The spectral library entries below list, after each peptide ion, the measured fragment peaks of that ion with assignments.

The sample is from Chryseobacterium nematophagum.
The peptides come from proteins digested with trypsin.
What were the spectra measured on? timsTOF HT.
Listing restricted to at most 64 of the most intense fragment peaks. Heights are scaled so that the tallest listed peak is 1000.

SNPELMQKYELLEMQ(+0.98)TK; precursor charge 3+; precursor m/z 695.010
• 340.188 → 45 [internal PEL]
• 364.193 → 39
• 380.708 → 24
• 381.181 → 39
• 411.150 → 31 [b(4)-NH3]
• 436.236 → 22
• 471.230 → 23 [internal PELM]
• 508.246 → 58 [y(4)]
• 525.233 → 22
• 541.262 → 21 [b(5)]
• 549.313 → 64
• 552.789 → 22
• 618.341 → 22
• 619.282 → 26 [y(5)-H2O]
• 623.376 → 68
• 635.368 → 26
• 637.287 → 103 [y(5)]
• 646.323 → 44
• 647.337 → 23
• 663.356 → 263
• 664.336 → 45
• 727.382 → 38 [internal PELMQK]
• 750.369 → 139 [y(6)]
• 760.403 → 26
• 761.416 → 41
• 771.872 → 26 [y(12)++]
• 793.397 → 28
• 807.495 → 65
• 828.422 → 115 [y(13)++]
• 857.462 → 22
• 863.458 → 53 [y(7)]
• 864.450 → 27
• 894.530 → 62
• 928.502 → 48
• 981.560 → 32
• 992.492 → 41 [y(8)]
• 992.506 → 28
• 1019.492 → 42
• 1038.582 → 53
• 1100.557 → 28
• 1132.571 → 31
• 1133.589 → 24
• 1153.606 → 58
• 1155.535 → 22
• 1155.568 → 55 [y(9)]
• 1224.640 → 30
• 1257.602 → 37
• 1275.599 → 26
• 1321.706 → 22
• 1375.696 → 23
• 1393.695 → 53 [y(11)-H2O]
• 1400.745 → 46
• 1411.716 → 48 [y(11)]
• 1418.756 → 256
• 1542.763 → 87 [y(12)]
• 1655.878 → 23
• 1765.864 → 31
• 1784.894 → 72 [y(14)]
• 1845.919 → 21
• 1863.912 → 89 [y(15)-H2O]
• 1863.938 → 46
• 1881.938 → 1000 [y(15)]
• 1883.985 → 31
• 2064.095 → 31
Posterior probability: 95%